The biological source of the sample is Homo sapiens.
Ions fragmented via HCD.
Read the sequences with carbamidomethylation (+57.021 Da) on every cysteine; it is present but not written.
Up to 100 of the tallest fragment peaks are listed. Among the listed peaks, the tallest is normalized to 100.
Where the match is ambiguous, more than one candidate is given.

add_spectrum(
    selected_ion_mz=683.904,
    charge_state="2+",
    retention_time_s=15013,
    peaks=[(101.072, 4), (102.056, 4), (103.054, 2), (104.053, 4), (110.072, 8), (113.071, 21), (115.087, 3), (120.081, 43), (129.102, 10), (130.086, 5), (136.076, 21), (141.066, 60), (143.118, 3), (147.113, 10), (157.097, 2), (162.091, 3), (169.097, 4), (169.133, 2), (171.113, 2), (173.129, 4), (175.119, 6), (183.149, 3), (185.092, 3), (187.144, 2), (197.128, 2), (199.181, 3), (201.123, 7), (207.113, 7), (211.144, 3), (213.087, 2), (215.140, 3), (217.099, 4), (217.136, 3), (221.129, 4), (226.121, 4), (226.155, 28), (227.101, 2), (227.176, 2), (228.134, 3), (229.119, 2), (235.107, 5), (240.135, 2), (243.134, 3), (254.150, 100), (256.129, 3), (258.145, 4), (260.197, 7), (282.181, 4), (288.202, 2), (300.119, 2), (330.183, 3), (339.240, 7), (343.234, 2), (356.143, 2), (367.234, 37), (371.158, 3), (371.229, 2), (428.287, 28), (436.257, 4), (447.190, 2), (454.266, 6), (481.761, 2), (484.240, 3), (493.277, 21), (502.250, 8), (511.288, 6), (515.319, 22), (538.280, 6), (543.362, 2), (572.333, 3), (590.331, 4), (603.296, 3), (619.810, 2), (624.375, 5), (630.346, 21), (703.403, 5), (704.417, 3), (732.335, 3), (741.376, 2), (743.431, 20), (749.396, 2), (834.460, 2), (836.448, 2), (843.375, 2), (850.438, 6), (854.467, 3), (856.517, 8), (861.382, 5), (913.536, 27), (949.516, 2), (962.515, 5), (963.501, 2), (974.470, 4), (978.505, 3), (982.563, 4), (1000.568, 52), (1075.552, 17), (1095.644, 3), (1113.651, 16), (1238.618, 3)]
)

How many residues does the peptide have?
Peptide length = 13 residues.

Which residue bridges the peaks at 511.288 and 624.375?
The step is 113.087; leucine or isoleucine (L/I) has residue mass 113.084 and matches it.

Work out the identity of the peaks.
mz,ion
147.113,y1 +K
260.197,y2 +L
428.287,y4 +PA
515.319,y5 +S
630.346,y6 +D
743.431,y7 +L
856.517,y8 +L
913.536,y9 +G
1000.568,y10 +S
1113.651,y11 +L
141.066,b1 +[Carbamyl]-P
254.150,b2 +L
367.234,b3 +L
454.266,b4 +S
511.288,b5 +G
624.375,b6 +L
129.102,y1-H2O
130.086,y1-NH3
982.563,y10-H2O
1095.644,y11-H2O
436.257,b4-H2O
493.277,b5-H2O
113.071,a1
226.155,a2
339.240,a3
143.118,int(GL-CO)
157.097,int(SP-CO)
169.097,int(PA)
171.113,int(GL)
173.129,int(LS-CO)
185.092,int(SP)
199.181,int(LL-CO)
201.123,int(LS)
227.176,int(LL)
229.119,int(LD)
240.135,int(LSG-H2O)
256.129,int(SPA)
258.145,int(LSG)
282.181,int(PAL)
300.119,int(DSP)
371.158,int(DSPA)
371.229,int(LLSG)

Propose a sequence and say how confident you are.
[Carbamyl]-PLLSGLLDSPALK
Match confidence: very strong, 99%
Looks chimeric with: FSETFSLYPQFMFHLR (3+), giving y1 175.119, b2 235.107, y2 288.202, y4 572.333, y6 850.438, y7 978.505, y8 1075.552, y9 1238.618